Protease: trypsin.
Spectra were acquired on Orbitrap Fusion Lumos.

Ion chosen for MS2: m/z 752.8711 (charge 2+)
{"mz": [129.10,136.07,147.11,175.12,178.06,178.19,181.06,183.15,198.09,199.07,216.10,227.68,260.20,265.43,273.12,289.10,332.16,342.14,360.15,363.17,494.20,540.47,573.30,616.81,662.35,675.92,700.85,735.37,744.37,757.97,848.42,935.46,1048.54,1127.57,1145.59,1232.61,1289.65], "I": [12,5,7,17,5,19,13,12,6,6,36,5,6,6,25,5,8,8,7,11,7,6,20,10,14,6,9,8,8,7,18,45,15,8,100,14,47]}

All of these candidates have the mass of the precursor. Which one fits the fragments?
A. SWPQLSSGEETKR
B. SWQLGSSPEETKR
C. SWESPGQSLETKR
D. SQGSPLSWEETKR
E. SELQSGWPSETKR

D - SQGSPLSWEETKR. Matched b and y ions by option: 2 for A, 2 for B, 1 for C, 13 for D and 1 for E.

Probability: 0.99
Annotation:
| m/z | ion |
|---|---|
| 175.12 | y1 |
| 662.35 | y5 |
| 848.42 | y6 |
| 935.46 | y7 |
| 1048.54 | y8 |
| 1145.59 | y9 |
| 573.30 | y9^2+ |
| 1232.61 | y10 |
| 616.81 | y10^2+ |
| 1289.65 | y11 |
| 216.10 | b2 |
| 273.12 | b3 |
| 360.15 | b4 |
| 1127.57 | y9-H2O |
| 700.85 | y12-NH3^2+ |
| 198.09 | b2-H2O |
| 199.07 | b2-NH3 |
| 342.14 | b4-H2O |
| 332.16 | a4 |